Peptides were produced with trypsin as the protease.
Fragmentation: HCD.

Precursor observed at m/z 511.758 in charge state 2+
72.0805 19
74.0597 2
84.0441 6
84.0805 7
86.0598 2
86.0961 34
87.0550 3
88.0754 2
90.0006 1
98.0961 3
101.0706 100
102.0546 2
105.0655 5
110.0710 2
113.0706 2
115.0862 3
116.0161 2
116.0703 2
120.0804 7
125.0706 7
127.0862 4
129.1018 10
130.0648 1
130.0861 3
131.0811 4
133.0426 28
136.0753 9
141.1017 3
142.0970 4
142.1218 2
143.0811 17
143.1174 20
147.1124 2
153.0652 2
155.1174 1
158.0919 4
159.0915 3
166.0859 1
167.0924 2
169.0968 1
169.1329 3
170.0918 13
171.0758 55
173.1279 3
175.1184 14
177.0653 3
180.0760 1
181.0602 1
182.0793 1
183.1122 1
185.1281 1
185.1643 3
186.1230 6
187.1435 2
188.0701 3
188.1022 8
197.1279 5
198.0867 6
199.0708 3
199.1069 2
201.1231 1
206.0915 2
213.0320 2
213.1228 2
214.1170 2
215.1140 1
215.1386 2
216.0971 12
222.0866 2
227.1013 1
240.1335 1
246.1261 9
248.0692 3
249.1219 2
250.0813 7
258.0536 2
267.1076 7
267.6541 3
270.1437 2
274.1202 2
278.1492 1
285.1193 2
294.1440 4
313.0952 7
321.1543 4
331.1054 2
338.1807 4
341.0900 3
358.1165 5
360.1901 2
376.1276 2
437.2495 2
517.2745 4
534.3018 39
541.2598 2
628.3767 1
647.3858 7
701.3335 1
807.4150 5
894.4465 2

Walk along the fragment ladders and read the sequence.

Precursor record: m/z 511.758 | charge 2+ | neutral mass 1021.501 Da.

y series | from C-terminus | start H2O + H+ (19.018):
y1 175.1184: +156.1006 = R
y2 338.1807: +163.0623 = Y
y3 437.2495: +99.0688 = V
y4 534.3018: +97.0523 = P
y5 647.3858: +113.0840 = L/I
y6 807.4150: +160.0292 = C(+57.02)
y7 894.4465: +87.0315 = S
From the final y ion to the whole peptide (MH+): 128.06 = A with the terminal +57.02

b series read N-terminus first; origin at a proton (1.007):
b2 216.0971: +215.0898 = a gap (could be N + T, or Q + S, in either order)
b3 376.1276: +160.0305 = C(+57.02)

Record: peptide [Carbamidomethyl]-ASC[Carbamidomethyl]LPVYR, matched; mass 1021.502 Da, calculated. The steps do not tell L from I, so the letters chosen there are not shown by the ladders.

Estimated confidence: 85%
Marked peaks:
101.0706 a1
534.3018 y4
86.0961 imm L/I
133.0426 imm C(cam)
72.0805 imm V
175.1184 y1
216.0971 b2
246.1261 int C[Carbamidomethyl]L-CO
136.0753 imm Y
188.1022 a2
647.3858 y5
198.0867 b2-H2O
807.4150 y6
197.1279 int PV
358.1165 b3-H2O
321.1543 y2-NH3
338.1807 y2
158.0919 y1-NH3
517.2745 y4-NH3
169.1329 int PV-CO
248.0692 int SC[Carbamidomethyl]
267.6541 y4^2+
376.1276 b3
274.1202 int C[Carbamidomethyl]L
894.4465 y7
437.2495 y3
360.1901 int PVY